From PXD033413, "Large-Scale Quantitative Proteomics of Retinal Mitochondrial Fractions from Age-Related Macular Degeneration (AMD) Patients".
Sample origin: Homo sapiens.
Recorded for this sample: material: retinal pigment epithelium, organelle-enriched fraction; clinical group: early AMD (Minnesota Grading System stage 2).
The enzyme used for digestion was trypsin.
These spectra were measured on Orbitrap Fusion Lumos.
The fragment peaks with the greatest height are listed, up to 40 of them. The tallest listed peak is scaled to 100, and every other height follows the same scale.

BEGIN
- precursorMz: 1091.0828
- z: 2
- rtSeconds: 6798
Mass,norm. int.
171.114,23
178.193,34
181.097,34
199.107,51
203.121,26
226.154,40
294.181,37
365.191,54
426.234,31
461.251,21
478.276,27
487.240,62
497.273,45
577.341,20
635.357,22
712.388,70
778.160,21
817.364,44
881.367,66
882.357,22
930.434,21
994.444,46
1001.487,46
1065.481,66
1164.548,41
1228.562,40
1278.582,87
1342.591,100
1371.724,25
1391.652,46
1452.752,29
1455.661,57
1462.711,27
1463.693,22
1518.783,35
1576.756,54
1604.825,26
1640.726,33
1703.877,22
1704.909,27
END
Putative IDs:
#1 QVHLVSPLTTYMVPKPEEI (prob. 90%)
Modified residues: none
Elemental formula: C100H161N23O29S
Theoretical neutral mass: 2180.1551 Da
Share of listed intensity explained: 21%
Source protein: Lipid scramblase CLPTM1L (CLPTM1L, Q96KA5)
Protein's organism: Homo sapiens
Residues whose order the peaks leave open: Q1-H3, S6-V13, P14-K15, P16-I19
Peaks accounted for:
365.191	b3
461.251	b4-NH3
478.276	b4
487.240	y4
577.341	b5
712.388	y6
1452.752	b13-NH3
1604.825	y14
1703.877	y15